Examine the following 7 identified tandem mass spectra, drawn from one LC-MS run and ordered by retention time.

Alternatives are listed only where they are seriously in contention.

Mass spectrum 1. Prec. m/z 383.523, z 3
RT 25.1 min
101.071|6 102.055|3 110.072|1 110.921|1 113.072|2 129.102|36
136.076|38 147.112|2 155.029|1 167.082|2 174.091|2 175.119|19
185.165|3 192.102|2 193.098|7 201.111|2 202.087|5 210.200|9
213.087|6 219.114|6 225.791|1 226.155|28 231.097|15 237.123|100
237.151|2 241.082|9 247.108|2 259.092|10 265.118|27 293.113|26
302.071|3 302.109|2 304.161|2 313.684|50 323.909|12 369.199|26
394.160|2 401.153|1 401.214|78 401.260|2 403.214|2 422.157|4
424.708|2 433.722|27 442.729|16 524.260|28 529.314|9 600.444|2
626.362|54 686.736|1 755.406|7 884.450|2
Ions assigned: 175.119 [y1 +R] | 304.161 [y2 +E] | 401.214 [y3 +P] | 201.111 [y3²⁺] | 529.314 [y4 +K] | 626.362 [y5 +P] | 313.684 [y5²⁺] | 755.406 [y6 +E] | 884.450 [y7 +E] | 442.729 [y7²⁺] | 524.260 [y8²⁺ +Y] | 265.118 [b2 +TY] | 394.160 [b3 +E] | 369.199 [y6-H2O²⁺] | 433.722 [y7-H2O²⁺] | 247.108 [b2-H2O] | 237.123 [a2] | 226.155 [PK internal] | 231.097 [EE-CO internal] | 241.082 [EE-H2O internal] | 259.092 [EE internal] | 293.113 [YE internal] | 422.157 [YEE internal] | 102.055 [imm(E)] | 136.076 [imm(Y)]
Suggested sequence: TYEEPKPER, probability 99%
Monoisotopic mass: 1147.5510 Da
Share of listed intensity explained: 83%
Precursor neutral mass: 1147.547 Da

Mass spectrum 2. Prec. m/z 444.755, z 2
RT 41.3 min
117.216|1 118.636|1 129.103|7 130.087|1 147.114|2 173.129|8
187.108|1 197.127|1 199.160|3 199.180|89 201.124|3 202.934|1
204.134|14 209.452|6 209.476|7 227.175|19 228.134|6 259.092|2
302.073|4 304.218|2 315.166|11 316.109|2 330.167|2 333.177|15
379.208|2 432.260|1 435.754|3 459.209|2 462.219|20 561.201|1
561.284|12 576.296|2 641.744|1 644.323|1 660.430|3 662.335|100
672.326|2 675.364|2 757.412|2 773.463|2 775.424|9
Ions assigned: 147.114 [y1 +K] | 204.134 [y2 +G] | 333.177 [y3 +E] | 462.219 [y4 +E] | 561.284 [y5 +V] | 662.335 [y6 +T] | 775.424 [y7 +I] | 227.175 [b2 +LI] | 129.103 [y1-H2O] | 130.087 [y1-NH3] | 187.108 [y2-NH3] | 315.166 [y3-H2O] | 644.323 [y6-H2O] | 757.412 [y7-H2O] | 379.208 [y7-H2O²⁺] | 199.180 [a2] | 435.754 [precursor-H2O²⁺] | 173.129 [TV-CO internal] | 201.124 [TV internal] | 259.092 [EE internal] | 330.167 [TVE internal] | 459.209 [TVEE internal]
Suggested sequence: LITVEEGK, probability 99%
Monoisotopic mass: 887.4964 Da
Share of listed intensity explained: 87%
Precursor neutral mass: 887.495 Da

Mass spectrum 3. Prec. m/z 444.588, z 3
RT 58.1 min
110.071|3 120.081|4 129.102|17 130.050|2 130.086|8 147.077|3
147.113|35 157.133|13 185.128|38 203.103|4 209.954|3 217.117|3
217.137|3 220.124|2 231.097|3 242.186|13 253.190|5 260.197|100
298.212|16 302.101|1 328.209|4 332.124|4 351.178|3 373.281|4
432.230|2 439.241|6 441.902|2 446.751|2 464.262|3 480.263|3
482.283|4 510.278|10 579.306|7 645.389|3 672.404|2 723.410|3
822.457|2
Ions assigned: 147.077 [y1 +Q] | 723.410 [y6] | 439.241 [b4] | 220.124 [b4²⁺] | 510.278 [b5 +A] | 822.457 [b8 +VNV] | 480.263 [b9²⁺ +H] | 130.050 [y1-NH3] | 482.283 [a5] | 110.071 [imm(H)]
Suggested sequence: RGPQAVNVHILQ, probability 90%
Monoisotopic mass: 1330.7470 Da
Share of listed intensity explained: 12%
Precursor neutral mass: 1330.742 Da

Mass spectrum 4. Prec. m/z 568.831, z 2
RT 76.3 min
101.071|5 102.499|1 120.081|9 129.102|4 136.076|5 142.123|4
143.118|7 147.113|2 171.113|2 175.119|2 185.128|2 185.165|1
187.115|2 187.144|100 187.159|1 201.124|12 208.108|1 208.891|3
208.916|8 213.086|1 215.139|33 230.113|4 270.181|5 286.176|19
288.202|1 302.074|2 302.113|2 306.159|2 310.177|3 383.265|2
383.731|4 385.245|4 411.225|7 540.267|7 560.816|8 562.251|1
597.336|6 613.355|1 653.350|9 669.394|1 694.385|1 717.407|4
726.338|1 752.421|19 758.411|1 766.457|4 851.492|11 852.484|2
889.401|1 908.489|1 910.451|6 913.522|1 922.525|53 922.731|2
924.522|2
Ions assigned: 147.113 [y1 +K] | 310.177 [y2 +Y] | 411.225 [y3 +T] | 540.267 [y4 +E] | 653.350 [y5 +I] | 752.421 [y6 +V] | 851.492 [y7 +V] | 922.525 [y8 +A] | 215.139 [b2 +TI] | 286.176 [b3 +A] | 385.245 [b4 +V] | 129.102 [y1-H2O] | 187.144 [a2] | 143.118 [AV-CO internal] | 171.113 [AV internal] | 185.128 [IA internal] | 270.181 [AVV internal] | 383.265 [IAVV internal] | 136.076 [imm(Y)]
Suggested sequence: TIAVVIETYK, probability 99%
Monoisotopic mass: 1135.6489 Da
Share of listed intensity explained: 72%
Precursor neutral mass: 1135.647 Da

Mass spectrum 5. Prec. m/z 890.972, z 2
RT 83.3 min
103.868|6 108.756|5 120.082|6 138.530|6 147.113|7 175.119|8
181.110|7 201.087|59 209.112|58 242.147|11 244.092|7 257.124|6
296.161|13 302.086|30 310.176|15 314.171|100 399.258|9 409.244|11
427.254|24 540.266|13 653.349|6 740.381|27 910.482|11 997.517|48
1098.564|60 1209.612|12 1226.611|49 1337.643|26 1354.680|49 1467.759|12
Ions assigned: 147.113 [y1 +K] | 310.176 [y2 +Y] | 540.266 [y4 +TE] | 653.349 [y5 +L] | 740.381 [y6 +S] | 910.482 [y8 +GL] | 997.517 [y9 +S] | 1098.564 [y10 +T] | 1354.680 [y12 +QQ] | 1467.759 [y13 +I] | 201.087 [b2 +EA] | 314.171 [b3 +L] | 427.254 [b4 +I] | 1337.643 [y12-NH3] | 296.161 [b3-H2O] | 409.244 [b4-H2O] | 399.258 [a4] | 242.147 [IQ internal] | 257.124 [QQ internal]
Suggested sequence: EALIQQTSGLSLTEYK, probability 99%
Monoisotopic mass: 1779.9254 Da
Share of listed intensity explained: 72%
Precursor neutral mass: 1779.929 Da

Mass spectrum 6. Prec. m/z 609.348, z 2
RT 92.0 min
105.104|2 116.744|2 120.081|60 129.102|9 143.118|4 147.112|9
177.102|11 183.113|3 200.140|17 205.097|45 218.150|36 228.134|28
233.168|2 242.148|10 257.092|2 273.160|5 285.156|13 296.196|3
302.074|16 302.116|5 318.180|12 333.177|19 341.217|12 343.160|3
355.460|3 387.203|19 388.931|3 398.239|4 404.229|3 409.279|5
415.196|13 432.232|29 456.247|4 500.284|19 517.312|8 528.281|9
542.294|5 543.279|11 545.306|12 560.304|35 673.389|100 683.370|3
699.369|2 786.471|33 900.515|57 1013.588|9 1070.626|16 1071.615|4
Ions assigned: 147.112 [y1 +K] | 218.150 [y2 +A] | 333.177 [y3 +D] | 560.304 [y5 +QV] | 673.389 [y6 +I] | 786.471 [y7 +I] | 900.515 [y8 +N] | 1013.588 [y9 +L] | 1070.626 [y10 +G] | 205.097 [b2 +FG] | 318.180 [b3 +L] | 545.306 [b5 +NI] | 129.102 [y1-H2O] | 200.140 [y2-H2O] | 542.294 [y5-H2O] | 543.279 [y5-NH3] | 415.196 [b4-NH3] | 528.281 [b5-NH3] | 177.102 [a2] | 517.312 [a5] | 228.134 [LN internal] | 242.148 [IQ internal] | 285.156 [GLN internal] | 341.217 [LNI internal] | 343.160 [QVD internal] | 398.239 [GLNI internal] | 456.247 [IQVD internal] | 120.081 [imm(F)]
Suggested sequence: FGLNIIQVDAK, probability 99%
Monoisotopic mass: 1216.6816 Da
Share of listed intensity explained: 82%
Precursor neutral mass: 1216.681 Da

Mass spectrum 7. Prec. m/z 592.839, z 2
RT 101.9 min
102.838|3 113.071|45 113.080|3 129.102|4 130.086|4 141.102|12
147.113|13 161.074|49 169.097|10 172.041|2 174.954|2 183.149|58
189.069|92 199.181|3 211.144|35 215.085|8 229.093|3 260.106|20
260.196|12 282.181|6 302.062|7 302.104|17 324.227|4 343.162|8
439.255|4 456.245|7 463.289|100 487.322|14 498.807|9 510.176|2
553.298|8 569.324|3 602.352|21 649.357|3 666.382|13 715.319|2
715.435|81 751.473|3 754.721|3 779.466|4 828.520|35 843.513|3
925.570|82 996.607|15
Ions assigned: 147.113 [y1 +K] | 260.196 [y2 +L] | 487.322 [y4 +NI] | 602.352 [y5 +D] | 715.435 [y6 +I] | 828.520 [y7 +I] | 925.570 [y8 +P] | 463.289 [y8²⁺] | 996.607 [y9 +A] | 498.807 [y9²⁺] | 189.069 [b2 +GM] | 260.106 [b3 +A] | 129.102 [y1-H2O] | 130.086 [y1-NH3] | 161.074 [a2] | 141.102 [AP-CO internal] | 169.097 [AP internal] | 183.149 [PI-CO internal] | 211.144 [PI internal] | 282.181 [API internal] | 324.227 [PII internal] | 343.162 [IDN internal] | 439.255 [PIID internal] | 456.245 [IIDN internal] | 553.298 [PIIDN internal] | 666.382 [PIIDNI internal]
Suggested sequence: GMAPIIDNILK, probability 99%
Monoisotopic mass: 1183.6635 Da
Share of listed intensity explained: 86%
Precursor neutral mass: 1183.663 Da

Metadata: Label-free proteomics of water kefir lactic acid bacteria (Lactobacillus nagelii and Lactobacillus hordei) grown alone or in co-culture with Saccharomyces cerevisiae, to predict metabolic exchange between bacteria and yeast. Cultures were grown in water kefir medium for 10 h in triplicate; this dataset holds a single-culture L. hordei run. The proteins were cleaved with trypsin. MS/MS on Q Exactive HF, fragmentation by HCD.